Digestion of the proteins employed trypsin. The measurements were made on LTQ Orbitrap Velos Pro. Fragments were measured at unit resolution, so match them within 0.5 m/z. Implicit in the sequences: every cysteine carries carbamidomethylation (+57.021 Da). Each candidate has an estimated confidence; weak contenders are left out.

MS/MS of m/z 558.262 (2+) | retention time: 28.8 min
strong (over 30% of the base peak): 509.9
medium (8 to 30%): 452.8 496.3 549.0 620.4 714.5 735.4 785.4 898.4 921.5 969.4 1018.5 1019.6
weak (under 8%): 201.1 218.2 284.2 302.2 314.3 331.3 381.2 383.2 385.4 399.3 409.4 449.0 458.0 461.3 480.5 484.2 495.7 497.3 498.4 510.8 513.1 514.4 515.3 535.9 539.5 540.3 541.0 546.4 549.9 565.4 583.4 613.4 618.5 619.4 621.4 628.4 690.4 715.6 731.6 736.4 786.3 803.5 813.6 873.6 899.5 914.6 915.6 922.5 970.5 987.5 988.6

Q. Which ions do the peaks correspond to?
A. 201.1 [y2-17], 218.2 [y2], 314.3 [y3-17], 331.3 [y3], 381.2 [b3], 461.3 [y7^2+], 496.3 [b4], 497.3 [b4 13C], 509.9 [y8^2+], 549.0 [parent-18^2+], 620.4 [y5], 621.4 [y5 13C], 735.4 [y6], 736.4 [y6 13C], 785.4 [b6], 786.3 [b6 13C], 898.4 [b7], 899.5 [b7 13C], 921.5 [y7], 922.5 [y7 13C], 969.4 [b8], 970.5 [b8 13C], 1018.5 [y8], 1019.6 [y8 13C]

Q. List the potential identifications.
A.
1. PPWDCELAK - 99%

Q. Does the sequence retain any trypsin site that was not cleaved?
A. No, none.

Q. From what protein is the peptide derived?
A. Putative isocitrate lyase subunit B (aceAb, O07717), residues 51 to 59.

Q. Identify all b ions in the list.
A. b3, b4, b6, b7 and b8.

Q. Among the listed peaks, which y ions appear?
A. y2, y3, y5, y6, y7 and y8.